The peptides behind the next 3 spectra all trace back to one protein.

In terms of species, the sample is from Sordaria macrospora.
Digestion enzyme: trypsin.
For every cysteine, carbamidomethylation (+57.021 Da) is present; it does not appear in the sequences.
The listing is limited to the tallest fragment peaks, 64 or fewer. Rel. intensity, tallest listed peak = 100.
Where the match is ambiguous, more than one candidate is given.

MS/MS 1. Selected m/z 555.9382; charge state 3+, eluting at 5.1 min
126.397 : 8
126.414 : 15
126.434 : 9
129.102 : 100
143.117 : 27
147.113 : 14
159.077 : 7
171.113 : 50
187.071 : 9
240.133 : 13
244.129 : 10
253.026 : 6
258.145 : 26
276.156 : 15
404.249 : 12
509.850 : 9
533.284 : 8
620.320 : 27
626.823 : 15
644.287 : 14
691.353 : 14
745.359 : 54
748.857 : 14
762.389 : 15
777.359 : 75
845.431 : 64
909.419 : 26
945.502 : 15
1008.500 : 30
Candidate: LGEDDKVM[Oxidation]AASEKEK (confidence 0.99)
Ions assigned: 129.102 is y1-H2O; 143.117 is a2; 147.113 is y1; 159.077 is internal AS; 171.113 is b2; 187.071 is internal GE; 244.129 is internal DK; 258.145 is y2-H2O; 276.156 is y2; 404.249 is y3; 533.284 is y4; 620.320 is y5; 691.353 is y6; 745.359 is y7-NH3; 762.389 is y7; 845.431 is y8-CH4SO; 909.419 is y8; 1008.500 is y9

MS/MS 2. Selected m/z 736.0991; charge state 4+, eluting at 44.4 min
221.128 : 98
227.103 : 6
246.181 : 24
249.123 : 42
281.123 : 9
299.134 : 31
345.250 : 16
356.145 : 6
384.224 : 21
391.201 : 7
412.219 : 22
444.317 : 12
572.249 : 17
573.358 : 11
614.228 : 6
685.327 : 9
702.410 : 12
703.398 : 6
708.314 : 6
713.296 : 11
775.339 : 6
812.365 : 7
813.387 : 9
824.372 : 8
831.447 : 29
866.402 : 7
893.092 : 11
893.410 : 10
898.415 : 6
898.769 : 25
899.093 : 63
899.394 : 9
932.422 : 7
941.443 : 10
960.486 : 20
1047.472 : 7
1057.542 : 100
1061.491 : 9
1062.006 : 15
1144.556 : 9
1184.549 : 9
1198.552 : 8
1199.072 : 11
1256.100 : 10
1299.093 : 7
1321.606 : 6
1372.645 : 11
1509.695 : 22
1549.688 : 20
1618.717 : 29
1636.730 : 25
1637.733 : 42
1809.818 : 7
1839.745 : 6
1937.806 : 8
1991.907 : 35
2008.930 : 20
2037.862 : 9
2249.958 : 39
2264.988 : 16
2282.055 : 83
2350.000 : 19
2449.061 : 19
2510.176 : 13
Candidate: FTPSNICLQAYHHNNSPEEEEVVVK (confidence 0.99)
Ions assigned: 221.128 is a2; 227.103 is internal PE; 246.181 is y2; 249.123 is b2; 281.123 is internal PSN-H2O; 299.134 is internal PSN; 345.250 is y3; 356.145 is internal PEE; 412.219 is internal PSNI; 444.317 is y4; 572.249 is internal PSNIC; 573.358 is y5; 614.228 is internal PEEEE; 702.410 is y6; 708.314 is b12-NH3 2+; 713.296 is internal PEEEEV; 831.447 is y7; 898.415 is y23 3+; 899.394 is b15 2+; 932.422 is b24 3+; 960.486 is y8; 1047.472 is b18-NH3 2+; 1057.542 is y9; 1061.491 is b9; 1144.556 is y10; 1299.093 is b22 2+; 1372.645 is y12; 1509.695 is y13; 1809.818 is y15; 1991.907 is y17-NH3; 2008.930 is y17; 2264.988 is y19-NH3; 2282.055 is y19

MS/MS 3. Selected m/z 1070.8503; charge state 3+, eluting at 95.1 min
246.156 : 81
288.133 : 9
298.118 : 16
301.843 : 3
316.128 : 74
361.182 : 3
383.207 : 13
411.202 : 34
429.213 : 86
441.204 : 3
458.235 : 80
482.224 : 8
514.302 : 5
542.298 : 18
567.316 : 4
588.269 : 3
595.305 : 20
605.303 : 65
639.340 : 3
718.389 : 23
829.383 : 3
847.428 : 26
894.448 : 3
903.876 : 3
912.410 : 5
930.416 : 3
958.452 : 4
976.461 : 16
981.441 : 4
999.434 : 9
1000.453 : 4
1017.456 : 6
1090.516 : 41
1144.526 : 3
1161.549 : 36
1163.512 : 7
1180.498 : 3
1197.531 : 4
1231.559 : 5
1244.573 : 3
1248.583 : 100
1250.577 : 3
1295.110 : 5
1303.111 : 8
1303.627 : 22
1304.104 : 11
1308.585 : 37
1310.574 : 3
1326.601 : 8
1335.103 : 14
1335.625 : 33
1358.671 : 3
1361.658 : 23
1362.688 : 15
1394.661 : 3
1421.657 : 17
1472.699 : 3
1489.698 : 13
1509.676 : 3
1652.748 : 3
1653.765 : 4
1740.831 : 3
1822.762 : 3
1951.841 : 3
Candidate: EWILPPGTEISM[Oxidation]TSYQISANEEIFPDAR (confidence 0.99)
Ions assigned: 246.156 is y2; 288.133 is a2; 298.118 is b2-H2O; 316.128 is b2; 361.182 is y3; 411.202 is b3-H2O; 429.213 is b3; 441.204 is y4-NH3; 458.235 is y4; 482.224 is internal PPGTE; 514.302 is a4; 542.298 is b4; 588.269 is y5-NH3; 595.305 is internal PPGTEI; 605.303 is y5; 718.389 is y6; 847.428 is y7; 958.452 is y8-H2O; 976.461 is y8; 1090.516 is y9; 1144.526 is y10-NH3; 1161.549 is y10; 1231.559 is y11-NH3; 1248.583 is y11; 1326.601 is y24-NH3 2+; 1361.658 is y12; 1472.699 is y13-NH3

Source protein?
Cytochrome P450 (SMACR_05258, A0A8S8ZUG8).

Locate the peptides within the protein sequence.
FTPSNICLQAYHHNNSPEEEEVVVK (413-437), EWILPPGTEISMTSYQISANEEIFPDAR (442-469), LGEDDKVMAASEKEK (530-544).

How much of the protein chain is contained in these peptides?
The peptides include 68 of the 593 residues of the protein (11%).